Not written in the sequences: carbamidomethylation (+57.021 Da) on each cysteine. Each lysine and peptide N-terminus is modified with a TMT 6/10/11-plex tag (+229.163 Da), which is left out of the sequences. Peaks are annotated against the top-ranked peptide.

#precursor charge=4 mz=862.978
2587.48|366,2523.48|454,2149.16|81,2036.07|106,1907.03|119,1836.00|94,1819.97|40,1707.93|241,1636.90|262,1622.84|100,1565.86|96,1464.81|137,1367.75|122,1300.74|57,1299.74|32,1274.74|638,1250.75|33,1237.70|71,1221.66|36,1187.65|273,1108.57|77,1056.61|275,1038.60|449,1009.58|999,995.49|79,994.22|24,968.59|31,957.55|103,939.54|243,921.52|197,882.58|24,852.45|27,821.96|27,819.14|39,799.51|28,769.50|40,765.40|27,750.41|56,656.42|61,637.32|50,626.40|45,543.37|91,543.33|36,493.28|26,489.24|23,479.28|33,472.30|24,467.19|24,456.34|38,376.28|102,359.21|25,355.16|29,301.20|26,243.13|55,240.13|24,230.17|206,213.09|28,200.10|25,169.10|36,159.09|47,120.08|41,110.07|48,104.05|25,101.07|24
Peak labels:
376.28 y1+ +K
1009.58 y6+
1464.81 y11+
1565.86 y12+ +T
1636.90 y13+ +A
1707.93 y14+ +A
1836.00 y15+ +Q
1907.03 y16+ +A
2036.07 y17+ +E
2149.16 y18+ +L
456.34 b2+ +LI
543.37 b3+ +S
957.55 b7+
1056.61 b8+ +V
1187.65 b9+ +M
1300.74 b10+ +L
939.54 b7-H2O+
1038.60 b8-H2O+
200.10 int. AQ
213.09 int. DP
243.13 int. LE
101.07 Imm-Q
104.05 Imm-M
110.07 Imm-H
230.17 intact tag
Possible peptides:
1. LISPESTVMLLEAQAATGGIIDPHRNEK [confident, 99%]
PTMs: only the fixed ones | Molecular formula: C145[13C]8H256N38[15N]2O47S | Monoisotopic mass: 3447.8801 Da | Share of listed intensity explained: 57% | Bonds covered: 15 of 27 | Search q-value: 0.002 | Organism: Homo sapiens | Measured neutral mass: 3447.883 Da | Stretches of unproven order: L1-I2, P4-T7, G18-D22, P23-E27

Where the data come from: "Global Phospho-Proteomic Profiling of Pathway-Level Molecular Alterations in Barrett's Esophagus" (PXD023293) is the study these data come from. The sample derives from Homo sapiens. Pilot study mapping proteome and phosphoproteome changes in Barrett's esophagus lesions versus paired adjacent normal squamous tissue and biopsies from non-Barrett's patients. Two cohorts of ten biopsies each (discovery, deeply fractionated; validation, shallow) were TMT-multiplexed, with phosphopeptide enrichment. Sample conditions: material: esophageal biopsy; multiplexed: Barrett's esophagus, paired adjacent normal and non-Barrett's control biopsies. Protein digestion was performed with trypsin. MS/MS acquired on Q Exactive HF-X. Fragments with a clear isotope pattern were recalculated as singly charged ions.